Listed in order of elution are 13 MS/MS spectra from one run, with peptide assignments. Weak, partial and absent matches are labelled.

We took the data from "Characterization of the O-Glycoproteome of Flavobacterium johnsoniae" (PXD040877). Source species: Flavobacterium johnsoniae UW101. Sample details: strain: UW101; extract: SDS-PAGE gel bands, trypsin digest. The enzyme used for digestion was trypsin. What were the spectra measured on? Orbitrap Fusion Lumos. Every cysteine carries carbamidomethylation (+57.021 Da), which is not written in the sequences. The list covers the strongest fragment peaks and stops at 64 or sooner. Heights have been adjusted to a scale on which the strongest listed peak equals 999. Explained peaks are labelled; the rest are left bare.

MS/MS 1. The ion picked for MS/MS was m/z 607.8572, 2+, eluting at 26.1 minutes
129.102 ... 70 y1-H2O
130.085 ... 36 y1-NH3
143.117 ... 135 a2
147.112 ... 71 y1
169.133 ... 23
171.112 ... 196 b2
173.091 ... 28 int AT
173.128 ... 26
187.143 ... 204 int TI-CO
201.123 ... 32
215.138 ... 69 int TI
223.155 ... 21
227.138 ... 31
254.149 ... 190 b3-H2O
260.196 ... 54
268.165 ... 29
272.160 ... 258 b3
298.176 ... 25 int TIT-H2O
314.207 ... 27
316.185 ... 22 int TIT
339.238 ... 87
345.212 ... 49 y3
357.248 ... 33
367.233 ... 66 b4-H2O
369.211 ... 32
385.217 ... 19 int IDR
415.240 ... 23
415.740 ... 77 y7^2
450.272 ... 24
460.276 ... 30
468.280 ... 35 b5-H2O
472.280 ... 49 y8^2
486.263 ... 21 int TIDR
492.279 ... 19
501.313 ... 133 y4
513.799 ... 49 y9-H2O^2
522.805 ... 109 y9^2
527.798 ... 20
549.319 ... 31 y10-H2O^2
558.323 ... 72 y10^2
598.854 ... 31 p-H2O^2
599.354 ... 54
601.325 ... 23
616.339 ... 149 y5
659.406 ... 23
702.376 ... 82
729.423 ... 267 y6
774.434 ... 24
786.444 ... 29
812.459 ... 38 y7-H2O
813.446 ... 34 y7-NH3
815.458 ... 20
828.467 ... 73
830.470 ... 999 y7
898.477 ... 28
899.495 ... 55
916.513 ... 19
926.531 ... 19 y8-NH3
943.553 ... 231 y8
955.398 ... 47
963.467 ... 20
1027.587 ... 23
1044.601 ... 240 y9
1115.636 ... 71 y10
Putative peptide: VATITIDRPTK - firm
Monoisotopic mass: 1213.7030 Da
Precursor error: -2.6 ppm
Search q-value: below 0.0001
Source protein: Enoyl-CoA hydratase/isomerase (Fjoh_0936, A5FLF7)
Species: Flavobacterium johnsoniae

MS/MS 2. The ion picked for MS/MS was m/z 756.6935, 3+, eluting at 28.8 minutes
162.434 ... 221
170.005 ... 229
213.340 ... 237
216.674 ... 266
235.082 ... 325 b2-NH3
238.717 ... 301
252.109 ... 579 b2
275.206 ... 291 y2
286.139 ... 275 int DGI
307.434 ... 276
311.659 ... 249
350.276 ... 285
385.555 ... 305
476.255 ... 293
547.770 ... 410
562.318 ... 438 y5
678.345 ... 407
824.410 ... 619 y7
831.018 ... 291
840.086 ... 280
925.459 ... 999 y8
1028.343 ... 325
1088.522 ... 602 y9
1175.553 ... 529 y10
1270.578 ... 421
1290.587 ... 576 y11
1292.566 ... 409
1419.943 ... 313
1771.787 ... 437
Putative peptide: NHKELADGIDSYTFDASEKK - good
Monoisotopic mass: 2267.0706 Da
Precursor error: -5.3 ppm
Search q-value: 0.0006
Source protein: Peptidase family S9B, dipeptidylpeptidase IV domain protein (Fjoh_1419, A5FK22)
Species: Flavobacterium johnsoniae

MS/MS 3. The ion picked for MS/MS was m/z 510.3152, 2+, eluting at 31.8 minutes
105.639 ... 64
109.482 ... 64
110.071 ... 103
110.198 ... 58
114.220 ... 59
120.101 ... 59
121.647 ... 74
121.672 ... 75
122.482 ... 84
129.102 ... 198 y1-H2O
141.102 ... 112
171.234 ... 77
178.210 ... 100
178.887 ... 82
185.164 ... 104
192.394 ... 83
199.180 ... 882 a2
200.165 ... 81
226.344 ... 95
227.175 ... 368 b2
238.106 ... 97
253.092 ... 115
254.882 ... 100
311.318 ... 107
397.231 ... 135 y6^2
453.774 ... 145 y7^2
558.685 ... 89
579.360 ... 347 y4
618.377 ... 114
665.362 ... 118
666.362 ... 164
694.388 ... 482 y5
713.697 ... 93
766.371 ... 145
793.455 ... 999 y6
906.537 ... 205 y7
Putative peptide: LLVDYIRK - firm
Monoisotopic mass: 1018.6175 Da
Precursor error: -1.6 ppm
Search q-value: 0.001
Source protein: Hypothetical lipoprotein (Fjoh_1816, A5FIX3)
Species: Flavobacterium johnsoniae

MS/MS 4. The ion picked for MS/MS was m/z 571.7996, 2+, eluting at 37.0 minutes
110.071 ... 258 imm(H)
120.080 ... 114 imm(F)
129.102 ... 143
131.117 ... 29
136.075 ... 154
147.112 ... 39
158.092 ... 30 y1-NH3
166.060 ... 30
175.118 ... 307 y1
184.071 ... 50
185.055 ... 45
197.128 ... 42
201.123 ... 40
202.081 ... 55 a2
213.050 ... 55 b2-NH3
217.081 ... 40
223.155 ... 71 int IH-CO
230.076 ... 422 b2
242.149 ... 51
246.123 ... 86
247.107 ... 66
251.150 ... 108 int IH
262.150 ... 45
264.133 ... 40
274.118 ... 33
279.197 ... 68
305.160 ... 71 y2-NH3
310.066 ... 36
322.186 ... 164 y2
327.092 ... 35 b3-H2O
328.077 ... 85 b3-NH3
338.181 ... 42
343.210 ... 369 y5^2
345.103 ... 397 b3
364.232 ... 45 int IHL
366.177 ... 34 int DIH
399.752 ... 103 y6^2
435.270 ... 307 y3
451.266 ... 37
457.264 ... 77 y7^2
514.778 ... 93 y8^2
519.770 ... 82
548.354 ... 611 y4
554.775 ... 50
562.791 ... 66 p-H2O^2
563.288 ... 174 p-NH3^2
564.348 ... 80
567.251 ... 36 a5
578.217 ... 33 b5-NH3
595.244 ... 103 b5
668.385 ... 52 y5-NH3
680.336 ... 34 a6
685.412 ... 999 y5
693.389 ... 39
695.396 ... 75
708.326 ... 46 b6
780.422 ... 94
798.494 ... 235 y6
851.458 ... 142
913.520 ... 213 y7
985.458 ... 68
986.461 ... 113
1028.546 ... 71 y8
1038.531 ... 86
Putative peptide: NDDIHLLFR - firm
Monoisotopic mass: 1141.5880 Da
Precursor error: -2.9 ppm
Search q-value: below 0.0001
Source protein: Transcriptional regulator (Fjoh_1848, A5FIU0)
Species: Flavobacterium johnsoniae

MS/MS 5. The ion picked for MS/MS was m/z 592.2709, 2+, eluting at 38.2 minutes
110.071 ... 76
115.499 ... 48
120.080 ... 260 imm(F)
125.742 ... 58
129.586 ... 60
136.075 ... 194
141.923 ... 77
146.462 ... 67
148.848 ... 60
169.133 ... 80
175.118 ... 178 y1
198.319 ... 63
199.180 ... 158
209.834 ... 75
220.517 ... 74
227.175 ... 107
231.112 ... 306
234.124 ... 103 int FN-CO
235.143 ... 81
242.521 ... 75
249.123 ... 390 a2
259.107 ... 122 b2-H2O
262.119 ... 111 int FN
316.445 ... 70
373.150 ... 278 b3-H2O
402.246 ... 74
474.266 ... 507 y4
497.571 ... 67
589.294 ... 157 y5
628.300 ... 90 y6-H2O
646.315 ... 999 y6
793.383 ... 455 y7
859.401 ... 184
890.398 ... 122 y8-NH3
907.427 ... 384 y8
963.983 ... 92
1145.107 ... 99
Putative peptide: EFNFGDGLER - firm
Monoisotopic mass: 1182.5306 Da
Precursor error: -2.8 ppm
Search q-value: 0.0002
Source protein: Uncharacterized protein with a von Willebrand factor type A (VWA) domain-like protein (Fjoh_4337, A5FBS6)
Species: Flavobacterium johnsoniae

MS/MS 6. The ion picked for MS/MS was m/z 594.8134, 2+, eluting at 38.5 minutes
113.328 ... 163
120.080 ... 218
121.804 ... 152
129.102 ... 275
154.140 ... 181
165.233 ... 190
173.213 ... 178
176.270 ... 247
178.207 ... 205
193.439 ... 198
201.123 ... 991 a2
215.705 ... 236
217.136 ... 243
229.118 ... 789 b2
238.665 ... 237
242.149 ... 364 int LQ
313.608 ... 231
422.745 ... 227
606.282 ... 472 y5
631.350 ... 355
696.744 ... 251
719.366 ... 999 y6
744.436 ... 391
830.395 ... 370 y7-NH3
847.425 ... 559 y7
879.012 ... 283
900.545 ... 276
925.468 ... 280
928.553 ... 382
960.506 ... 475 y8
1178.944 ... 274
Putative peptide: DLLQLNDTTR - good
Monoisotopic mass: 1187.6146 Da
Precursor error: -2.0 ppm
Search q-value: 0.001
Source protein: Hypothetical lipoprotein (Fjoh_0849, A5FLN3)
Species: Flavobacterium johnsoniae

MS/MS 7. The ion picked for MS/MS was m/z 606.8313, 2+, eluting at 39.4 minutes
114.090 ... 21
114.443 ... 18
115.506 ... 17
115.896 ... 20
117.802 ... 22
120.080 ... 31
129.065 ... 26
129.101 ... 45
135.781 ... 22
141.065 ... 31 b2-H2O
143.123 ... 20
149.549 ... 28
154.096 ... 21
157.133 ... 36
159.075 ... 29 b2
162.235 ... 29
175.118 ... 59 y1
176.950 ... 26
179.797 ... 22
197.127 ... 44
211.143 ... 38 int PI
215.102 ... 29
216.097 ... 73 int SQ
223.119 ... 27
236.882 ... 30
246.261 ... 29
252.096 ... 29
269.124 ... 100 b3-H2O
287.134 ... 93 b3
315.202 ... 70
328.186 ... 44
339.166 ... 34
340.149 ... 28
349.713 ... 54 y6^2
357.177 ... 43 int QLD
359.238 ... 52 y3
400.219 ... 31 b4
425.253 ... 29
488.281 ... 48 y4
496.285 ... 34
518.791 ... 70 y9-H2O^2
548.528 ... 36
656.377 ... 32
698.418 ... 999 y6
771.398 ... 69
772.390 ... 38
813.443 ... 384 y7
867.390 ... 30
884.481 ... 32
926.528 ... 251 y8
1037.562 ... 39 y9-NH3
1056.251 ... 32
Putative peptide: ASQLDPIEALR - firm
Monoisotopic mass: 1211.6510 Da
Precursor error: -2.4 ppm
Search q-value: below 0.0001
Source protein: ABC transport system permease protein (Fjoh_5053, A5F9R6)
Species: Flavobacterium johnsoniae
Probable second peptide in the scan: VDLINNLDPAK (2+), giving b2 215.102, y3 315.202, b3 328.186, y7 771.398, y8 884.481

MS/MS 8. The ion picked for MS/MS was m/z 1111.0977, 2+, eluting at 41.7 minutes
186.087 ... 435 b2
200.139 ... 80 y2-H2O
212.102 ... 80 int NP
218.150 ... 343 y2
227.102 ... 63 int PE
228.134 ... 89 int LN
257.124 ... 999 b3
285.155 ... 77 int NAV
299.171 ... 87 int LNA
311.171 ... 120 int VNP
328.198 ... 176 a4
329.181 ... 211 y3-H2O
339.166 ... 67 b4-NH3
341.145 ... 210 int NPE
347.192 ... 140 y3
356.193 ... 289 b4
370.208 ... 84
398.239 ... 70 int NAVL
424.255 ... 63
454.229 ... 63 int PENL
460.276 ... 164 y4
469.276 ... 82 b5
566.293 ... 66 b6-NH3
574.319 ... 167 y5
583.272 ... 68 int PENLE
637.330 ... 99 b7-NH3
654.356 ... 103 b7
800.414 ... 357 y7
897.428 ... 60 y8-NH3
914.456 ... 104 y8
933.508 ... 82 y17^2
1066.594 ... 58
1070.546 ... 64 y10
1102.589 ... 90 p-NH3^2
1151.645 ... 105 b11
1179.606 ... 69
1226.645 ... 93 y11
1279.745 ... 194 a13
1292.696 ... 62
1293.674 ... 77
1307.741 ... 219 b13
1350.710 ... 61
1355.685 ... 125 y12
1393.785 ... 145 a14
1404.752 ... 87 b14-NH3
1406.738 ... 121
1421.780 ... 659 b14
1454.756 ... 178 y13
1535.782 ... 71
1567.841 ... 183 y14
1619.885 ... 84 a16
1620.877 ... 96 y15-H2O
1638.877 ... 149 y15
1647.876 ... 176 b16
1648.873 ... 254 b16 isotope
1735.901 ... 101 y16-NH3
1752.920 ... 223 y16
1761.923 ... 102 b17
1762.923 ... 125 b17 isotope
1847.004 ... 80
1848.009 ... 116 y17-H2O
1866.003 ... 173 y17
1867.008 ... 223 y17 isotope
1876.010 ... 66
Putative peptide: ANAVLNALVERGVNPENLEAK - firm
Monoisotopic mass: 2220.1862 Da
Precursor error: -2.4 ppm
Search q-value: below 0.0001
Source protein: OmpA/MotB domain protein (Fjoh_0697, A5FM39)
Species: Flavobacterium johnsoniae

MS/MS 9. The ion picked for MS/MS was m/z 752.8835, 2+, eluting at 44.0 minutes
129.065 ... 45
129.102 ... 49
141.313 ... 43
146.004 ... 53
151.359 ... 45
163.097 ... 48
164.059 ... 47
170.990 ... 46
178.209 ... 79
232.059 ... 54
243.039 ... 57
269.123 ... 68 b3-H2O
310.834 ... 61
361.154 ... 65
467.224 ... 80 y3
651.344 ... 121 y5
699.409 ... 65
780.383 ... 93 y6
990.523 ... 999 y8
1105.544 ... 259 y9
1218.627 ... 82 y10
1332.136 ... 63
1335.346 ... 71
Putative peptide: ASQLDPIEALRYE - firm
Monoisotopic mass: 1503.7569 Da
Precursor error: -3.0 ppm
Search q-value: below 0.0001
Source protein: ABC transport system permease protein (Fjoh_5053, A5F9R6)
Species: Flavobacterium johnsoniae

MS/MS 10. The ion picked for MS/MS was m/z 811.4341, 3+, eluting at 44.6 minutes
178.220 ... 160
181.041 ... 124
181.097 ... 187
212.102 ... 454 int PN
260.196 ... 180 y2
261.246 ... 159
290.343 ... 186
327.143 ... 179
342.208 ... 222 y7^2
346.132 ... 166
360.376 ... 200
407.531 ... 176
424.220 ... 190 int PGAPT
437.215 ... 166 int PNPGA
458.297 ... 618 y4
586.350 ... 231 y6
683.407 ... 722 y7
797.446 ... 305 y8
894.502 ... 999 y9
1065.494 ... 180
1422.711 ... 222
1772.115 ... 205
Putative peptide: QGIQDYHIGSILNVPNPGAPTLK - good
Monoisotopic mass: 2431.2860 Da
Precursor error: -2.3 ppm
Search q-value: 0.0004
Source protein: beta-glucosidase (Fjoh_1564, A5FJM2)
Species: Flavobacterium johnsoniae

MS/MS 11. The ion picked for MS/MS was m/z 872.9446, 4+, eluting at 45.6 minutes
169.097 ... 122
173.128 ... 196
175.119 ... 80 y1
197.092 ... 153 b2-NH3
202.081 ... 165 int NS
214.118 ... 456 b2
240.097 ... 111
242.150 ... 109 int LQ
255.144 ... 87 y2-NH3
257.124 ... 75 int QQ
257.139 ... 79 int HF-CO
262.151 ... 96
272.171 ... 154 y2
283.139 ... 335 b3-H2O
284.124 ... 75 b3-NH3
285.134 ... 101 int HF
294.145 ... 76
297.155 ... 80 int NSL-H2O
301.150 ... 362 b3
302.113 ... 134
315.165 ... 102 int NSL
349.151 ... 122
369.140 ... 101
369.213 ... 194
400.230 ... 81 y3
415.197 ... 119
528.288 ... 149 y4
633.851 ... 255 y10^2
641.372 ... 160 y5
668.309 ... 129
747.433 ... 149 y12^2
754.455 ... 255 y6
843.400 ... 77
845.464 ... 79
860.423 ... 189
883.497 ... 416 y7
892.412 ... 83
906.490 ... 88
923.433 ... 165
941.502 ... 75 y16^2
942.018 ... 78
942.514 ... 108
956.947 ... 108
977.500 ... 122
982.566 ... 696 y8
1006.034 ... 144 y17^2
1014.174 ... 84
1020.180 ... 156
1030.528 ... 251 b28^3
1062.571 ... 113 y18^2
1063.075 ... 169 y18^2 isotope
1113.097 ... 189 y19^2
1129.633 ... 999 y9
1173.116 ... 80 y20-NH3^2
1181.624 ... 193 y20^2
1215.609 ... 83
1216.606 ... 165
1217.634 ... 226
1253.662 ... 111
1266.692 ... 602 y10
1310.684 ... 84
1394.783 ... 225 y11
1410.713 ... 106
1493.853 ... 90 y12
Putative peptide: VNSLQQEADAAHTIEATTDVKHFVELIQQPR - firm
Monoisotopic mass: 3487.7696 Da
Precursor error: -5.8 ppm
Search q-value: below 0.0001
Source protein: 6-phosphogluconate dehydrogenase, decarboxylating (Fjoh_4799, A5FAH3)
Species: Flavobacterium johnsoniae

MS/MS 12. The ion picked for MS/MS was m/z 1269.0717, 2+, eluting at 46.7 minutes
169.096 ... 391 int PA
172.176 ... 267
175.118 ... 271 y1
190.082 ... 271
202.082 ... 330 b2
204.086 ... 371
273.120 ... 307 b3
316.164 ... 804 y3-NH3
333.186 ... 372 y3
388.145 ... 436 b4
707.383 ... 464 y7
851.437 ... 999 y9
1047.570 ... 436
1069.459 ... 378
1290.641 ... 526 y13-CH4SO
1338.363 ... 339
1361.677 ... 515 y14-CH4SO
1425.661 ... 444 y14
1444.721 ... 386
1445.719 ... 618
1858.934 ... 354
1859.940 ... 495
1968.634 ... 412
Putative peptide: NSADYPAFVM(ox)ANEM(ox)LGSGGFLSAR - good
Monoisotopic mass: 2536.1363 Da
Precursor error: -2.9 ppm
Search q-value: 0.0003
Source protein: Peptidase family M16 domain protein (Fjoh_2253, A5FHP1)
Species: Flavobacterium johnsoniae

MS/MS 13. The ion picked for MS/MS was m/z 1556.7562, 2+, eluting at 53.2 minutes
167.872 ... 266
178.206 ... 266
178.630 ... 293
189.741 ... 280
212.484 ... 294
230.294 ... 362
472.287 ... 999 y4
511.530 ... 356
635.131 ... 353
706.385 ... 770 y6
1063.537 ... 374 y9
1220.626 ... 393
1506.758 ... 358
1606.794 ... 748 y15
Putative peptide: FSGFSPEALGDGELVTGTQGVELDAYPSLR - tentative